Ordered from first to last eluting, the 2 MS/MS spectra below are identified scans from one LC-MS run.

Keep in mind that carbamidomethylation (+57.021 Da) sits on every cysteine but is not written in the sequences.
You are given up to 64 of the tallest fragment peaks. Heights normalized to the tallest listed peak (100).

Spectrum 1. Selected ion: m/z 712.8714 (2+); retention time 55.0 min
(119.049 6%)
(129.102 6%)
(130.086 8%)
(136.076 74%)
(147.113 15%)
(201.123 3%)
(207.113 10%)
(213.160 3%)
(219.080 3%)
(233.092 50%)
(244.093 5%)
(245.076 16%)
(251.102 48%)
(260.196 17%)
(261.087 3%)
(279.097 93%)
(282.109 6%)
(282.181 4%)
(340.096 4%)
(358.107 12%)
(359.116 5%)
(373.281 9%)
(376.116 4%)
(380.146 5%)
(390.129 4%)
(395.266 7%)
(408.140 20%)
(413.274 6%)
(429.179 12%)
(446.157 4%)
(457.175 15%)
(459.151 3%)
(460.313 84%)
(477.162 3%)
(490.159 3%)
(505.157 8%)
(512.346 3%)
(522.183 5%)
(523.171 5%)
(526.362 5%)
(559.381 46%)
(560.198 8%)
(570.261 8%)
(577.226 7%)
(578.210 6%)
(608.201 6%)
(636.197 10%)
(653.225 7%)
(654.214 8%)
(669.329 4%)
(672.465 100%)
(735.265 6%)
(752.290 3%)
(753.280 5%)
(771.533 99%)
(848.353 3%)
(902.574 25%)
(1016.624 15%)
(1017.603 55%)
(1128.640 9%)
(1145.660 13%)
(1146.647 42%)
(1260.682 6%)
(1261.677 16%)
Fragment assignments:
- 147.113: y1 +K
- 260.196: y2 +L
- 373.281: y3 +L
- 460.313: y4 +S
- 559.381: y5 +V
- 672.465: y6 +L
- 771.533: y7 +V
- 902.574: y8 +M
- 1017.603: y9 +N(+0.98)
- 1146.647: y10 +E
- 1261.677: y11 +D
- 279.097: b2 +YD
- 408.140: b3 +E
- 523.171: b4 +N(+0.98)
- 654.214: b5 +M
- 753.280: b6 +V
- 129.102: y1-H2O
- 130.086: y1-NH3
- 1128.640: y10-H2O
- 261.087: b2-H2O
- 390.129: b3-H2O
- 505.157: b4-H2O
- 636.197: b5-H2O
- 735.265: b6-H2O
- 848.353: b7-H2O
- 251.102: a2
- 380.146: a3
- 201.123: int SL
- 213.160: int VL
- 245.076: int DE
- 358.107: int EN(+0.98)M-H2O
- 376.116: int EN(+0.98)M
- 413.274: int LVSL
- 136.076: imm Y
Shortlist:
#1 YDEN(+0.98)MVLVSLLK [95%]
Molecular formula: C64H105N13O21S | Calculated monoisotopic mass: 1423.7269 Da | Cleavages seen: 11 of 11 | Taxon: Homo sapiens | Measured neutral mass: 1423.728 Da

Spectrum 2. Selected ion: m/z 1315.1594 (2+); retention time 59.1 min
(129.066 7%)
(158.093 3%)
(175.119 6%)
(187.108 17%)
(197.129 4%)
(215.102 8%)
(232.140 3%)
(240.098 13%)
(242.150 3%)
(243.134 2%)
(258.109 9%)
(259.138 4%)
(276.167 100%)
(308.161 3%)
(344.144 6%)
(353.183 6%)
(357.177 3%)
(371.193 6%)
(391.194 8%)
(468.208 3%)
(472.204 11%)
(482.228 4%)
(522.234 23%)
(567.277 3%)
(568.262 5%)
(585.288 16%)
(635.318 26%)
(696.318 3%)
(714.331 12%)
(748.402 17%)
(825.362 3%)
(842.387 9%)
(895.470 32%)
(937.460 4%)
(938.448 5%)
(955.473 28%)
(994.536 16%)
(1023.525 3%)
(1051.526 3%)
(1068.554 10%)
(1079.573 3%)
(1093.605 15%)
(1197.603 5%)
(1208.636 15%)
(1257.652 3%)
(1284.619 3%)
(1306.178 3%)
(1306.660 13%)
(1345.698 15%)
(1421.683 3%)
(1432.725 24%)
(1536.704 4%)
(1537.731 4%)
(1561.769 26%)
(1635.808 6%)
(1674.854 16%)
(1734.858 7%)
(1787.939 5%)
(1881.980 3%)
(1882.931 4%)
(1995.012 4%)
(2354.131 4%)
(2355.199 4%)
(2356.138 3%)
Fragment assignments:
- 175.119: y1 +R
- 276.167: y2 +T
- 391.194: y3 +D
- 522.234: y4 +M
- 635.318: y5 +L
- 748.402: y6 +L
- 895.470: y7 +F
- 994.536: y8 +V
- 1093.605: y9 +V
- 1208.636: y10 +D
- 1345.698: y11 +H
- 1432.725: y12 +S
- 1561.769: y13 +E
- 1674.854: y14 +I
- 1787.939: y15 +L
- 1079.573: y18 2+ +LEQ
- 1257.652: y21 2+ +VEQ
- 215.102: b2 +DV
- 344.144: b3 +E
- 472.204: b4 +Q
- 585.288: b5 +L
- 714.331: b6 +E
- 842.387: b7 +Q
- 955.473: b8 +L
- 1068.554: b9 +I
- 1197.603: b10 +E
- 1284.619: b11 +S
- 1421.683: b12 +H
- 1536.704: b13 +D
- 1734.858: b15 +VV
- 1995.012: b17 +FL
- 158.093: y1-NH3
- 259.138: y2-NH3
- 567.277: b5-H2O
- 568.262: b5-NH3
- 696.318: b6-H2O
- 825.362: b7-NH3
- 937.460: b8-H2O
- 938.448: b8-NH3
- 1051.526: b9-NH3
- 187.108: a2
- 1306.660: parent-NH3 2+
- 240.098: int EQ-H2O
- 242.150: int QL
- 243.134: int LE
- 258.109: int EQ
- 353.183: int EQL-H2O
- 357.177: int VEQ
- 371.193: int EQL
Shortlist:
#1 DVEQLEQLIESHDVVFLLMDTR [99%]
Molecular formula: C115H185N29O39S | Calculated monoisotopic mass: 2628.3105 Da | Cleavages seen: 21 of 21 | Taxon: Homo sapiens | Measured neutral mass: 2628.304 Da

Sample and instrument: Species sampled: Homo sapiens. The digest was prepared with trypsin. The fragments were produced by HCD.